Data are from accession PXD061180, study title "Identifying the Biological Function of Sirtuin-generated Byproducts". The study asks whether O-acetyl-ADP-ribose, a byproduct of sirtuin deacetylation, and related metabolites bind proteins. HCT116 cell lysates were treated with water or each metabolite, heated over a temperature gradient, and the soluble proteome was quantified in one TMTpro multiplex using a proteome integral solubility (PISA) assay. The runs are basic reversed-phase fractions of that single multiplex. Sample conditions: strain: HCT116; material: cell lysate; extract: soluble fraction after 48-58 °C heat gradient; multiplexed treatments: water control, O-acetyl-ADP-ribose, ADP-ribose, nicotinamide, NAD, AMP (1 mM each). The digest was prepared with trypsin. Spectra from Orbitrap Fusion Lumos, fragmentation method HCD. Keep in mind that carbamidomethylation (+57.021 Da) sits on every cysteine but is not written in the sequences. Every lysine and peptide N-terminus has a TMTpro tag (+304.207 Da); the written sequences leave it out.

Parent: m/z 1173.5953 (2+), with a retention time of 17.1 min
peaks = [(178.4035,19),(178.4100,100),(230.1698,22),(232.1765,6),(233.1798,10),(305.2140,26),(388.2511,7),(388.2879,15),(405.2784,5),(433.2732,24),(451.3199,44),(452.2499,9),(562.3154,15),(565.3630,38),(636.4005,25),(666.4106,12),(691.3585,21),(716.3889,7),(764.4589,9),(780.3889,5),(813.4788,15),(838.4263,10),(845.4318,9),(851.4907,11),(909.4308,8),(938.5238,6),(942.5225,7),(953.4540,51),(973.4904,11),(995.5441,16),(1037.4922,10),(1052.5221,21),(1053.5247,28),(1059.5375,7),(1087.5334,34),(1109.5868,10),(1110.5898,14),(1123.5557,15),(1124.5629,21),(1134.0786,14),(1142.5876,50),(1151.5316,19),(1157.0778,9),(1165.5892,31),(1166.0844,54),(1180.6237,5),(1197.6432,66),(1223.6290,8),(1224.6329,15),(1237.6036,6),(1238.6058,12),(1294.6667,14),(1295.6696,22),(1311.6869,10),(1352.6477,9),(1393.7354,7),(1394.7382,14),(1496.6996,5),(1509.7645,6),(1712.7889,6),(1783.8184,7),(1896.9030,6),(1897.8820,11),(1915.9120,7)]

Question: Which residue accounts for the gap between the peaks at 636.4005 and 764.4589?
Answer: The gap amounts to 128.0584; the matching residue is glutamine (Q) at residue mass 128.0586.

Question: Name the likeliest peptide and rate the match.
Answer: QEEFDVANNGSSQANK
Est. probability: 0.99
Close rivals: none

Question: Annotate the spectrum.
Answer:
m/z 305.2140: whole tag
m/z 405.2784: a1
m/z 433.2732: b1
m/z 451.3199: y1
m/z 562.3154: b2
m/z 565.3630: y2
m/z 636.4005: y3
m/z 691.3585: b3
m/z 764.4589: y4
m/z 838.4263: b4
m/z 851.4907: y5
m/z 938.5238: y6
m/z 953.4540: b5
m/z 995.5441: y7
m/z 1052.5221: b6
m/z 1109.5868: y8
m/z 1110.5898: y8 13C
m/z 1123.5557: b7
m/z 1223.6290: y9
m/z 1237.6036: b8
m/z 1294.6667: y10
m/z 1295.6696: y10 13C
m/z 1393.7354: y11
m/z 1896.9030: y15-NH3